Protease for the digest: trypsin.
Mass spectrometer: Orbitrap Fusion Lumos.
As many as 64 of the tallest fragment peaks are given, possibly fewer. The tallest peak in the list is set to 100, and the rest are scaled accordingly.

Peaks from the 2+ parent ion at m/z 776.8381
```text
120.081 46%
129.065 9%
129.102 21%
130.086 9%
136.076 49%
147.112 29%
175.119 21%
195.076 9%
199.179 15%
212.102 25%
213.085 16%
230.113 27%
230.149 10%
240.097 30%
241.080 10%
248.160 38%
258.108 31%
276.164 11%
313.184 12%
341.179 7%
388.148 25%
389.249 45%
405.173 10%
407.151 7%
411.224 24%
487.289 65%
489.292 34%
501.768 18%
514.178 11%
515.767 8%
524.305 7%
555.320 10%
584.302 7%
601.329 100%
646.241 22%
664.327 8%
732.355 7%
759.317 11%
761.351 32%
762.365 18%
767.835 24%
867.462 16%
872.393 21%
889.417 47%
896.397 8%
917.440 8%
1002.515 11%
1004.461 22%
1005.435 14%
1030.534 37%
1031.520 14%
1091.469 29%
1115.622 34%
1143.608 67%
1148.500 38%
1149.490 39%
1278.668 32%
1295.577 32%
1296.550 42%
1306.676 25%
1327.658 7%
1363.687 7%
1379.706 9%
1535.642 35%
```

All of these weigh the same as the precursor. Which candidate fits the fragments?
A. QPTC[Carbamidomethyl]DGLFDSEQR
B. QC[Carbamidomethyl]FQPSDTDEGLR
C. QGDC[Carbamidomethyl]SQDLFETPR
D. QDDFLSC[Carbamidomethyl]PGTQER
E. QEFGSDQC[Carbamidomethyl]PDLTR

E, QEFGSDQC[Carbamidomethyl]PDLTR. Matching the b and y ions to the spectrum gives 1 for A, 1 for B, 1 for C, 1 for D and 12 for E.

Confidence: 0.99
Ion assignments: 601.329: y5 | 889.417: y7 | 120.081: Imm-F | 389.249: y3 | 1148.500: y10 | 1295.577: y11 | 761.351: y6 | 258.108: b2 | 240.097: b2-H2O | 1091.469: y9 | 230.113: a2 | 388.148: b3-NH3 | 767.835: parent-H2O²⁺ | 646.241: b6-H2O | 1004.461: y8 | 872.393: y7-NH3 | 175.119: y1 | 213.085: int. PD | 276.164: y2 | 241.080: b2-NH3 | 405.173: b3 | 584.302: y5-NH3